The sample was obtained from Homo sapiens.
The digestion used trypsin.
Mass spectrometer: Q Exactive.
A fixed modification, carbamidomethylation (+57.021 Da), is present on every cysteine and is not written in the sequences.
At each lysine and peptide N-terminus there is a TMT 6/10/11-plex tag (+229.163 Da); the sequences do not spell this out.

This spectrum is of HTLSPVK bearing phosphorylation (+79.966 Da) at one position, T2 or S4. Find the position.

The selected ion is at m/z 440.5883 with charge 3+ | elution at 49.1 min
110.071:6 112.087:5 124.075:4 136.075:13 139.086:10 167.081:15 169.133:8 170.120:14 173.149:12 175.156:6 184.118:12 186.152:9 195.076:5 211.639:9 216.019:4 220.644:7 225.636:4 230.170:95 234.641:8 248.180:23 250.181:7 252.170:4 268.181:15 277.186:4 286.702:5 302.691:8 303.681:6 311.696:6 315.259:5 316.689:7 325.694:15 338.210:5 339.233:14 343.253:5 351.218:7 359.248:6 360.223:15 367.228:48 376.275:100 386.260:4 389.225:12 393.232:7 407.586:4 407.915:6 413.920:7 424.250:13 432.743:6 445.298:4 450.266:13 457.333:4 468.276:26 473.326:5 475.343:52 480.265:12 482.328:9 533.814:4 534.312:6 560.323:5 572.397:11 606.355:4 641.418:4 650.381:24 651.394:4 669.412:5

The modification is on S4: HTLS[Phospho]PVK. There is a fit between b2^2 at 234.641 and b2 at 468.276 and S4, and none between b2^2 at 234.641 and b2 at 468.276 and T2.

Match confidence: 0.99
Annotation: imm. H 110.07, b1^2 184.12, b2-18^2 225.64, cleaved tag 230.17, b2^2 234.64, y3^2 286.70, b4-98^2 325.69, a1 339.23, y1-17 359.25, b1 367.23, y1 376.28, b2-18 450.27, y2-18 457.33, b2 468.28, y2 475.34, y3 572.40, y4-98 641.42, b4-98 650.38